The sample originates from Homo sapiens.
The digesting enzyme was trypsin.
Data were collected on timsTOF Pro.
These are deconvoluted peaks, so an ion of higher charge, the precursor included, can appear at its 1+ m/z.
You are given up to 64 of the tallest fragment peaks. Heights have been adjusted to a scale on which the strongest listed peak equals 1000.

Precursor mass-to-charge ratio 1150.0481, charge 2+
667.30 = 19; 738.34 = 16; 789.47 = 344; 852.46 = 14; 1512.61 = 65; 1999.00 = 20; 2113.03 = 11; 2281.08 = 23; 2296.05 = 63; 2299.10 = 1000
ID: GEGGPP[+15.9949]GVAGP[+15.9949]P[+15.9949]GGSGPAGPP[+15.9949]GPQGVK 0.15; or GEGGPP[+15.9949]GVAGPP[+15.9949]GGSGP[+15.9949]AGPP[+15.9949]GPQGVK 0.15
The doubt is over which residue is modified.
Measured neutral mass: 2298.082 Da
Fragment matches (first sequence): 2299.10: precursor, 1999.00: y23, 667.30: b8, 738.34: b9, 852.46: y9, 2113.03: y25